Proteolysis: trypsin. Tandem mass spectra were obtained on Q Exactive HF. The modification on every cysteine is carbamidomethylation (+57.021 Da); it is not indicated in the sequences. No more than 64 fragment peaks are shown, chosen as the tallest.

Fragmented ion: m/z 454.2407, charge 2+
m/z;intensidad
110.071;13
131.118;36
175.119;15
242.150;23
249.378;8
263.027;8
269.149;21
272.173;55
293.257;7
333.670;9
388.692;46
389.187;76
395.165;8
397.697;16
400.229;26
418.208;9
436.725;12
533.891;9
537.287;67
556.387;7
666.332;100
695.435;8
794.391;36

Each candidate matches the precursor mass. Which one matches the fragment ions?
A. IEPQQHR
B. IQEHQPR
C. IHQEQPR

Answer B: IQEHQPR.

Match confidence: high
Interpreted peaks: imm. H (110.07), y1 (175.12), b2 (242.15), y4(2+) (269.15), y2 (272.17), y5(2+) (333.67), y6-H2O(2+) (388.69), y6-NH3(2+) (389.19), internal QEH (395.17), y6(2+) (397.70), y3 (400.23), y4 (537.29), y5 (666.33), y6 (794.39)